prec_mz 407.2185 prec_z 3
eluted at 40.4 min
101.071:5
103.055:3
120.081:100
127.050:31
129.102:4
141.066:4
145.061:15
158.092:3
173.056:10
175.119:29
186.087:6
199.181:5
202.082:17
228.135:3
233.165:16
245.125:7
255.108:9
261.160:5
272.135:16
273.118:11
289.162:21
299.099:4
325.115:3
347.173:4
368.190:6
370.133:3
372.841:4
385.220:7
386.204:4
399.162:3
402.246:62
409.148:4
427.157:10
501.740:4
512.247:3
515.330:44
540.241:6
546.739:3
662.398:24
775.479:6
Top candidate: GDSGGALFLLNR
Est. probability: 99%
Chemical formula: C53H86N16O17
Theoretical neutral mass: 1218.6357 Da
Mass error: -1.6 ppm
Share of listed intensity explained: 79%
Cleavages seen: 7 of 11
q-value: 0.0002
Protein match: C3/C5 convertase (si:ch1073-280e3.1, A0A1S3NRD5)
Residues: 738-749
Protein's organism: Salmo salar
Order not fixed by the main ion series: G1-D2, S3-A6
Fragment annotation: 175.12: y1; 289.16: y2; 402.25: y3; 515.33: y4; 662.40: y5; 775.48: y6; 173.06: b2; 158.09: y1-NH3; 272.14: y2-NH3; 385.22: y3-NH3; 299.10: b4-H2O; 427.16: b6-H2O; 540.24: b7-H2O; 145.06: a2; 186.09: int(GGA); 202.08: int(SGG); 228.14: int(LN); 233.17: int(LF-CO); 261.16: int(LF); 273.12: int(SGGA); 120.08: immonium F

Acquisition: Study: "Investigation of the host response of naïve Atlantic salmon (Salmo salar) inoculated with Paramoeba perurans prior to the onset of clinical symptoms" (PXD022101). The sample under study is from Salmo salar. Experimental condition: material: blood serum. Proteins were cut into peptides with trypsin. Acquisition: HCD on Q Exactive.